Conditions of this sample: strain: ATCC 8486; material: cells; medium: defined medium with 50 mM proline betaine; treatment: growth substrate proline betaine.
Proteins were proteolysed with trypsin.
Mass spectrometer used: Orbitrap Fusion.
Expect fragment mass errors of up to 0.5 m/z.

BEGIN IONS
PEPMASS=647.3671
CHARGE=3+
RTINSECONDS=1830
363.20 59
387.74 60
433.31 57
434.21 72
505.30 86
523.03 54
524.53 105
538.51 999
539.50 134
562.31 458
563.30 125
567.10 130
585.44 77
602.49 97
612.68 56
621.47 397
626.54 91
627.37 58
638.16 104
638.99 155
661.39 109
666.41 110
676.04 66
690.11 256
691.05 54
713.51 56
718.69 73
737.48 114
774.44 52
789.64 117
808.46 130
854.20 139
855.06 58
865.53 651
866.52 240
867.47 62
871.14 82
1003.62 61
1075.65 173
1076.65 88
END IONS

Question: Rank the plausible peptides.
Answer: AKPDLIVGAPIGFVGAAESK (99%)

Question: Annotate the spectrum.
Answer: {"y_3": 363.20, "y_4": 434.21, "y_5": 505.30, "y_11 2+ or b_11 2+": 538.51, "y_6": 562.31, "y_6 isotope": 563.30, "b_12 2+": 567.10, "y_13 2+": 602.49, "b_6-NH3": 621.47, "y_7": 661.39, "b_14 2+": 690.11, "b_15 2+": 718.69, "b_7": 737.48, "b_17 2+": 789.64, "y_8": 808.46, "b_18 2+": 854.20, "b_9 or y_9": 865.53, "y_18 2+": 871.14, "y_11 or b_11": 1075.65}

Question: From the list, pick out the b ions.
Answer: b7, b12, b14, b15, b17 and b18.

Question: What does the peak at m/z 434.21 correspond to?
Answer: m/z 434.21 is identified as y_4, representing the last 4 residues (AESK), charge 1+.

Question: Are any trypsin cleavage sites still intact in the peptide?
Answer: No, none.